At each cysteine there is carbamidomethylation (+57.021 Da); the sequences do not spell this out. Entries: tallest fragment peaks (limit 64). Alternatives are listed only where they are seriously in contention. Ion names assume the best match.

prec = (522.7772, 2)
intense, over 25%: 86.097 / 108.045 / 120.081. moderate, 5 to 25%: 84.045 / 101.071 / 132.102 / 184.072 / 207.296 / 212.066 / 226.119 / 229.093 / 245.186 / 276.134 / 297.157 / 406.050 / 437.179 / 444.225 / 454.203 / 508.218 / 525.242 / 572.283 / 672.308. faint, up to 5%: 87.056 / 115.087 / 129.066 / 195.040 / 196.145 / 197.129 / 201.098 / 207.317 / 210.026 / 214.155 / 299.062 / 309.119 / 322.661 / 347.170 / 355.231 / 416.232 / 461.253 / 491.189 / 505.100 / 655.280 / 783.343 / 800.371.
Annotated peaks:
* 84.05 = immonium Q-NH3
* 86.10 = immonium L/I
* 87.06 = a1
* 101.07 = immonium Q
* 120.08 = immonium F
* 132.10 = y1
* 201.10 = a2
* 212.07 = b2-NH3
* 226.12 = int(PQ)
* 229.09 = b2
* 245.19 = y2
* 276.13 = int(FQ)
* 297.16 = int(PQA)
* 309.12 = b3-NH3
* 347.17 = int(QAF)
* 355.23 = y3-H2O
* 437.18 = b4-NH3
* 444.23 = int(PQAF)
* 454.20 = b4
* 508.22 = b5-NH3
* 525.24 = b5
* 572.28 = int(PQAFQ)
* 655.28 = b6-NH3
* 672.31 = b6
* 783.34 = b7-NH3
* 800.37 = b7
Interpretation: NNPQAFQIL [almost certain]
Formula: C47H73N13O14 | Monoisotopic mass: 1043.5400 Da | Error: -0.1 ppm | Matched intensity: 79% | Backbone bonds with an ion: 6 of 8 | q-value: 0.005 | Species: Homo sapiens | Measured neutral mass: 1043.540 Da | Cleavage: one end was not made by the enzyme

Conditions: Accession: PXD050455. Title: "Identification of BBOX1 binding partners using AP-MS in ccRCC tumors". Sample: Homo sapiens. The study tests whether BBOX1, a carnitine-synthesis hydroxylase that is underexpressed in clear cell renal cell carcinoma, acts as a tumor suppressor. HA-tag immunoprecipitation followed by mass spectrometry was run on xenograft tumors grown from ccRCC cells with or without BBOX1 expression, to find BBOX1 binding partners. Enzymatic digestion was performed using trypsin. Note that the data were acquired on Q Exactive HF with HCD fragmentation.